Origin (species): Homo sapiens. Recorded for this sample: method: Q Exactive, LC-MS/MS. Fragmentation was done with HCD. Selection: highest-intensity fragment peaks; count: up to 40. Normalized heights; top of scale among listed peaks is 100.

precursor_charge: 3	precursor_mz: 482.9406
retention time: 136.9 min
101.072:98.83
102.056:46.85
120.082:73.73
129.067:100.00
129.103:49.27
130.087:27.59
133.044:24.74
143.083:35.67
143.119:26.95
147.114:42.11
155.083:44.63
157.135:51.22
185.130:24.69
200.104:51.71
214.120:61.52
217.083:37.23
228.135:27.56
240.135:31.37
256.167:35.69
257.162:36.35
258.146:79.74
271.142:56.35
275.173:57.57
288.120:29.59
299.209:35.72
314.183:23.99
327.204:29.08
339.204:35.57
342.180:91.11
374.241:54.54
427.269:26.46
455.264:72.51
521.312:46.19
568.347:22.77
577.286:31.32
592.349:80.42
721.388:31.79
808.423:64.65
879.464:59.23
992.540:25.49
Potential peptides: {"GAAAAILASEAFVQK": 0.99}
PTMs: none
Error: +8.4 ppm
Protein match: Sterol carrier protein 2 (SCP2, P22307)
Observed mass: 1445.800 Da
Order taken from the database: G1-A2
Assigned peaks: 129.067 [b2]; 101.072 [a2]; 342.180 [b5]; 592.349 [y5]; 258.146 [y2-NH3]; 120.082 [F immonium]; 455.264 [b6]; 808.423 [y7]; 214.120 [internal-AAA]; 879.464 [y8]; 275.173 [y2]; 271.142 [b4]; 374.241 [y3]; 200.104 [b3]; 157.135 [internal-AI-CO]; 129.103 [y1-H2O]; 102.056 [E immonium]; 521.312 [y4]; 147.114 [y1]; 217.083 [internal-SE]; 257.162 [y2-H2O]; 256.167 [internal-AAI]; 143.083 [internal-AA]; 721.388 [y6]; 288.120 [internal-ASE]; 327.204 [internal-AAAI]; 130.087 [y1-NH3]; 228.135 [internal-VQ]; 427.269 [a6]; 992.540 [y9]; 185.130 [internal-AI]; 314.183 [a5]; 568.347 [b7]